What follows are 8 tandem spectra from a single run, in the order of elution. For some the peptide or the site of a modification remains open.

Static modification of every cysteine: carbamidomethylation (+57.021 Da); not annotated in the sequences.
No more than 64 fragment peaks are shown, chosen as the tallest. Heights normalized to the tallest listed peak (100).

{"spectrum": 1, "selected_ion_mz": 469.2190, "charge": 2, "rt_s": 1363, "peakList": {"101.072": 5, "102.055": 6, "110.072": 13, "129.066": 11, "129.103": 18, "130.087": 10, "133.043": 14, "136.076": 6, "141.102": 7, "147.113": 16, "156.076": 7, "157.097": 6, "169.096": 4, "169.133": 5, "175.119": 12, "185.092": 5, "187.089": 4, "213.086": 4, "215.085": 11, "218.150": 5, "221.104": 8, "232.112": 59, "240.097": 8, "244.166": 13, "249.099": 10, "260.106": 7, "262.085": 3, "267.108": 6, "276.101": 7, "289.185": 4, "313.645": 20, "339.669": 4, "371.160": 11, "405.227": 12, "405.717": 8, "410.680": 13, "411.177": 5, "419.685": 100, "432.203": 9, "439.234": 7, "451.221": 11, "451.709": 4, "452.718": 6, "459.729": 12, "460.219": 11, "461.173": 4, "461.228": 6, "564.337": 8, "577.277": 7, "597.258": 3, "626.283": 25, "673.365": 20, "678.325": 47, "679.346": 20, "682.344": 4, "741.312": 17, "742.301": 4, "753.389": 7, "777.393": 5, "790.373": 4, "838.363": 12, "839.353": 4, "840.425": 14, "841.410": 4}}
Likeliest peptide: CVTCQAAK, 85%
Assignments: a2 (232.112); y6 (678.325); y1-18 (129.103); y1 (147.113); a1 (133.043); y1-17 (130.087); y5 (577.277); b2 (260.106); y2 (218.150); immonium Q (101.072); y7 (777.393); y6(2+) (339.669); y3 (289.185)

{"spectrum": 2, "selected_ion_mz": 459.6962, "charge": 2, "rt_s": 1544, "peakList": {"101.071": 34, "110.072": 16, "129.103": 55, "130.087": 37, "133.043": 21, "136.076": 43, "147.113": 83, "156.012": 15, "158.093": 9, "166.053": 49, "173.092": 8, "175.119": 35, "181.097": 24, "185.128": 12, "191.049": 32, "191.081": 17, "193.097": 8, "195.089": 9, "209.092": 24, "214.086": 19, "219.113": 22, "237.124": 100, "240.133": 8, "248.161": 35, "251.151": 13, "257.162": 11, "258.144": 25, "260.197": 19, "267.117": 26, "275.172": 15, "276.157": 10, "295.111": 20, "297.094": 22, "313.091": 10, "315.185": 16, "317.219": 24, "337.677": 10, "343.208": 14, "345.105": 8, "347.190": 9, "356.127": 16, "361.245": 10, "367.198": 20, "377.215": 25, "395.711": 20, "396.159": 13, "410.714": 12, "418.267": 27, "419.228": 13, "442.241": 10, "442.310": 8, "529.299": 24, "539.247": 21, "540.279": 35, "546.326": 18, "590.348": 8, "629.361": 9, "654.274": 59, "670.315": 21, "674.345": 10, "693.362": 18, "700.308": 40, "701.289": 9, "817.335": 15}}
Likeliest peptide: TYDGDGYK, 90%
Assignments: a2 (237.124); y1 (147.113); y6 (654.274); y1-18 (129.103); immonium Y (136.076); y1-17 (130.087); y5 (539.247); y3 (367.198); y7 (817.335); internal-DGDG (345.105)

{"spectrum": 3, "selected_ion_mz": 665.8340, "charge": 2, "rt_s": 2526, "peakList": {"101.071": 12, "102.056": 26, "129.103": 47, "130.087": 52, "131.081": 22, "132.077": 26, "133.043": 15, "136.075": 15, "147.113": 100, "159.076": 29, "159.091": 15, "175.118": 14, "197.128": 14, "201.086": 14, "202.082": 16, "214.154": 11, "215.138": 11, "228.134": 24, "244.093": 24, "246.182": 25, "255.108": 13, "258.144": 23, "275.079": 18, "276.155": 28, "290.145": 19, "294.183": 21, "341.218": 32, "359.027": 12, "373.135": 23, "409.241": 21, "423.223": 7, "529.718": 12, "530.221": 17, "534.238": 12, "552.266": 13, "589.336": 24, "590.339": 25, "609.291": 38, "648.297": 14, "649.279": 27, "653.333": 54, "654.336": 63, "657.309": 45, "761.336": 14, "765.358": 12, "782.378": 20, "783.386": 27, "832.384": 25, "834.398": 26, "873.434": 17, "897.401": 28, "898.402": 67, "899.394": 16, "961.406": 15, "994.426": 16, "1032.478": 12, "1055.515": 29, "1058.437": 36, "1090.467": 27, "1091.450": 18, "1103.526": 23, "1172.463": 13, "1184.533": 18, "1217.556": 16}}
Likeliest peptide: INANIRDEEEK, 90%
Assignments: y1 (147.113); y1-17 (130.087); y1-18 (129.103); prec-17(2+) (657.309); y10(2+) (609.291); b9 (1055.515); y2 (276.155); y5 (649.279); immonium E (102.056); b2 (228.134); y9 (1103.526); y2-18 (258.144); b10 (1184.533); internal-RDEE (530.221); y10 (1217.556); y9(2+) (552.266); y4 (534.238); y8 (1032.478)

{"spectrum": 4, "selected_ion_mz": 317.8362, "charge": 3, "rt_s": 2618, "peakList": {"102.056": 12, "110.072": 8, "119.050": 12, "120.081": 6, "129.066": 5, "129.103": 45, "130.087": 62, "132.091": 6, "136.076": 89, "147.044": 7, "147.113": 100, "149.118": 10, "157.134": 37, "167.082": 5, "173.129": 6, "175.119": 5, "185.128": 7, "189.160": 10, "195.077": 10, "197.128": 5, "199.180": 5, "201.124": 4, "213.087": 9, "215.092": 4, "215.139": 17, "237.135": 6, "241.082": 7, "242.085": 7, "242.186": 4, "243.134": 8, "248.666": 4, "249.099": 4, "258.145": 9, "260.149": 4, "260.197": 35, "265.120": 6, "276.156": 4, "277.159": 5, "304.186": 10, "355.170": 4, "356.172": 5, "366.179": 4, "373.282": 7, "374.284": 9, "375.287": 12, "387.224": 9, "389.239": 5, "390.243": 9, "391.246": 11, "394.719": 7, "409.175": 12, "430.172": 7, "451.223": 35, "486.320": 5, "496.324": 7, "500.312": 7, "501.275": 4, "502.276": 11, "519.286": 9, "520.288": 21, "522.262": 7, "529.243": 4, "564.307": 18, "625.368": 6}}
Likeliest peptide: YYEHVIK, 90%
Assignments: y1 (147.113); immonium Y (136.076); y1-17 (130.087); y1-18 (129.103); y2 (260.197); immonium E (102.056); y5-18(2+) (304.186); immonium H (110.072); y4 (496.324); internal-YEH (430.172); y6(2+) (394.719); y5 (625.368); internal-EHV (366.179); y2-18 (242.186); internal-YEHV (529.243); y4(2+) (248.666)

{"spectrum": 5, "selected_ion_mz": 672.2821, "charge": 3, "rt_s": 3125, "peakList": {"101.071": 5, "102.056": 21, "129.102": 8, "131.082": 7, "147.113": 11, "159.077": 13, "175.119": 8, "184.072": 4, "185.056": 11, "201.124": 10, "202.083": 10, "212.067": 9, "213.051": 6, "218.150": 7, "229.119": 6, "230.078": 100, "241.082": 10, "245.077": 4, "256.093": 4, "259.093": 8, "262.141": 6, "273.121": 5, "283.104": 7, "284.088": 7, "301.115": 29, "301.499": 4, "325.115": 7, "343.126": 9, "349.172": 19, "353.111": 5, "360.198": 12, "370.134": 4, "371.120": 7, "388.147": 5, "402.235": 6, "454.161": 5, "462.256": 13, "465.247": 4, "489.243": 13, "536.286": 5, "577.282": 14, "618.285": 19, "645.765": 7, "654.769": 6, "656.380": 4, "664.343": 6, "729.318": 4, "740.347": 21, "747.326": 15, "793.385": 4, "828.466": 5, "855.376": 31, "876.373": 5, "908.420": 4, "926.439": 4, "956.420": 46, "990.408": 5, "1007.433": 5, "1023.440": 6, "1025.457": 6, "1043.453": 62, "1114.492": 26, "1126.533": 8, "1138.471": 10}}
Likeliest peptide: no peptide assigned

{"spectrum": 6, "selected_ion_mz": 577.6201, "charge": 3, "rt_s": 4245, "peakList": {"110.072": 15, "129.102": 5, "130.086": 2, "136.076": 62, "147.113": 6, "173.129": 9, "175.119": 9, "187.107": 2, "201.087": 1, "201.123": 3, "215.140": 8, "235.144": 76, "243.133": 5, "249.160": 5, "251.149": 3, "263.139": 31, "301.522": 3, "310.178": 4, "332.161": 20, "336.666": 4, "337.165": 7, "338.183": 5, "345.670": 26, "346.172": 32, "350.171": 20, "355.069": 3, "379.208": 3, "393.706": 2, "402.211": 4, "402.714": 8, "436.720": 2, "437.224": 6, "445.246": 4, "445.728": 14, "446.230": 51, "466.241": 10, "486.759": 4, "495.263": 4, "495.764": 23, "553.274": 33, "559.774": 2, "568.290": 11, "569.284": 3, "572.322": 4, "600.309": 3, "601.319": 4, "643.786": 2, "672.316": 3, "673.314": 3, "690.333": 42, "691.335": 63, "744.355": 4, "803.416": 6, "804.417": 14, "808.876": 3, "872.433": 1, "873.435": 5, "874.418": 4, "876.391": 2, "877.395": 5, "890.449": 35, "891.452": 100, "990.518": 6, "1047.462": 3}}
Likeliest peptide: no peptide assigned

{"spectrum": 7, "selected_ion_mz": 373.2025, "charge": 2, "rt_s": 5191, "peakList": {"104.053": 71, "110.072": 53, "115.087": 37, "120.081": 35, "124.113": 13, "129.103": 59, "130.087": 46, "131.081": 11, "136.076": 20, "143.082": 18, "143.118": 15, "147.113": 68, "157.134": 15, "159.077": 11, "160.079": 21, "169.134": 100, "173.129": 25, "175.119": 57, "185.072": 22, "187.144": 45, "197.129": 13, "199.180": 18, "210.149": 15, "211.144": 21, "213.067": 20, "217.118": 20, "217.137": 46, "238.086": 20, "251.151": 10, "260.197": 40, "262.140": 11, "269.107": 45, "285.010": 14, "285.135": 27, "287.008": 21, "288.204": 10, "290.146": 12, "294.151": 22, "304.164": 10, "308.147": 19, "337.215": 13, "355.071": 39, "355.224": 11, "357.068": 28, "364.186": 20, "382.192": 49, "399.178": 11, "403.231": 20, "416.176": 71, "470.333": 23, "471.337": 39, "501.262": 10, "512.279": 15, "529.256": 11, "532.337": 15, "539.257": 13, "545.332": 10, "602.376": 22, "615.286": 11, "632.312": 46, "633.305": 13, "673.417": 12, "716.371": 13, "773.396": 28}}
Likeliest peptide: no confident match

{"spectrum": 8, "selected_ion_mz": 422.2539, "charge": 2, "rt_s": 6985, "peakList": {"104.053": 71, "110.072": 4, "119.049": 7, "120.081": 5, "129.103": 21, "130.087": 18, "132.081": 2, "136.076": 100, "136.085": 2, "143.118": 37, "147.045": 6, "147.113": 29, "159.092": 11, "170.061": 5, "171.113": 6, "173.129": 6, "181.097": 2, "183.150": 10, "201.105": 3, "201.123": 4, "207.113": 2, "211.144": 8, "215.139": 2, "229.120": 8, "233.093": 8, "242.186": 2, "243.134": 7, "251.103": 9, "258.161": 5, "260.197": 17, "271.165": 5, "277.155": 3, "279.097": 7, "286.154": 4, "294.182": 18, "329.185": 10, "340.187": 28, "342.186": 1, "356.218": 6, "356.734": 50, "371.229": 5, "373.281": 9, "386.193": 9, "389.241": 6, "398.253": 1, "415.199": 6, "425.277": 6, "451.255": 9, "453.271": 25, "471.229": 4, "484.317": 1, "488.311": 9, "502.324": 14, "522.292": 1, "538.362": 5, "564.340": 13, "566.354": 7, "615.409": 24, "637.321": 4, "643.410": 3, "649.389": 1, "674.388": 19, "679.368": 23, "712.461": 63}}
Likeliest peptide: MPLEILK, 95%
Assignments: immonium M (104.053); y6 (712.461); y6(2+) (356.734); y1 (147.113); internal-PLE (340.187); internal-PLEI (453.271); y5 (615.409); y1-18 (129.103); y1-17 (130.087); y2 (260.197); y4 (502.324); y3 (373.281); internal-PLEIL (566.354); internal-LEI (356.218); b4 (471.229); a2 (201.105); y2-18 (242.186); y4-18 (484.317); b3 (342.186)

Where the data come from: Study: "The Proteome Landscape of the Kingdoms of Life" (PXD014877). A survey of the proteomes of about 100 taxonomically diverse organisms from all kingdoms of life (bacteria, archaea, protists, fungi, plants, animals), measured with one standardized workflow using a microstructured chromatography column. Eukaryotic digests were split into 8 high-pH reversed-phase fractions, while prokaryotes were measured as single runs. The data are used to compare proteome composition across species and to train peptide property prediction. Sample details: organism: Gallus gallus; fraction: high-pH fraction 7. Proteolysis was carried out with trypsin. Precursors were fragmented using HCD; instrument: Q Exactive.